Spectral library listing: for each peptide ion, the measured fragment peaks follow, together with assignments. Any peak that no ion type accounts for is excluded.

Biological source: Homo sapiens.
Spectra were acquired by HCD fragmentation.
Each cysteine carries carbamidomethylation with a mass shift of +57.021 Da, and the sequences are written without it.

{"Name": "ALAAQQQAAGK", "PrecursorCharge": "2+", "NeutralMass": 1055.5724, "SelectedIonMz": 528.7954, "MZ": [129.10, 143.08, 157.13, 185.13, 204.14, 256.17, 275.17, 346.21, 474.27, 585.30, 602.33, 713.36, 730.39, 801.42, 872.47], "int": [0.09, 0.08, 1.00, 0.75, 0.29, 0.40, 0.10, 0.24, 0.06, 0.11, 0.25, 0.25, 0.10, 0.38, 0.54], "ann": ["y1-18", "internal AA", "a2", "b2", "y2", "b3", "y3", "y4", "y5", "y6-17", "y6", "y7-17", "y7", "y8", "y9"]}
Conf.: high

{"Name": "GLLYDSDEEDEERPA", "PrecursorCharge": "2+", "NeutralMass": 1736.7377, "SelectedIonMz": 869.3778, "MZ": [143.12, 171.11, 187.11, 249.16, 277.15, 279.10, 284.20, 343.21, 392.18, 472.25, 601.29, 716.32, 845.36, 974.40, 1089.43, 1176.46, 1291.49, 1454.55, 1551.63, 1567.63], "int": [0.22, 0.27, 0.17, 0.17, 0.10, 0.08, 0.68, 0.18, 0.11, 0.14, 0.18, 0.19, 0.23, 0.22, 0.34, 0.69, 1.00, 0.71, 0.11, 0.11], "ann": ["a2", "b2", "y2", "internal LY-28", "internal LY", "internal YD", "b3", "y3", "internal LYD", "y4", "y5", "y6", "y7", "y8", "y9", "y10", "y11", "y12", "b13", "y13"]}
Conf.: high

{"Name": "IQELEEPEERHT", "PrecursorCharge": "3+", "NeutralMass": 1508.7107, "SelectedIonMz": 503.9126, "MZ": [102.06, 110.07, 215.14, 225.12, 241.08, 242.15, 243.13, 258.11, 259.09, 354.17, 371.19, 372.18, 384.69, 440.20, 513.73, 542.27, 570.27, 625.78, 634.79, 671.31, 689.82, 690.31, 768.36, 897.41, 1026.45], "int": [0.31, 0.26, 0.30, 0.20, 0.19, 0.30, 0.30, 0.09, 0.16, 0.18, 0.11, 0.13, 0.32, 0.21, 0.10, 0.20, 0.13, 0.15, 0.14, 0.10, 0.17, 0.21, 1.00, 0.19, 0.20], "ann": ["y1-18", "imm. H", "internal EL-28", "b2-17", "internal EE-18", "b2", "internal EL", "internal QE", "internal EE", "b3-17", "b3", "internal ELE", "y6(2+)", "y7-18(2+)", "y8(2+)", "y4", "y9(2+)", "y10-18(2+)", "y10(2+)", "y5", "y11-18(2+)", "y11-17(2+)", "y6", "y7", "y8"]}
Conf.: high

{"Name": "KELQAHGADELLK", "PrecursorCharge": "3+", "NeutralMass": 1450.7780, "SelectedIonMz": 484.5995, "MZ": [102.05, 110.07, 129.10, 130.09, 147.11, 260.20, 441.74, 475.74, 478.92, 531.74, 540.26, 541.28, 588.29, 596.80, 597.83, 653.35, 653.84, 662.35, 745.41, 953.50], "int": [0.21, 0.37, 0.96, 0.33, 0.61, 0.23, 0.15, 0.23, 1.00, 0.33, 0.79, 0.11, 0.12, 0.18, 0.41, 0.19, 0.20, 0.58, 0.48, 0.12], "ann": ["imm. E", "imm. H", "y1-18", "y1-17", "y1", "y2", "y8(2+)", "b9(2+)", "precursor-17(3+)", "b10-17(2+)", "b10(2+)", "y10(2+)", "b11-17(2+)", "b11(2+)", "y11(2+)", "b12(2+)", "y12-17(2+)", "y12(2+)", "y7", "y9"]}
Conf.: high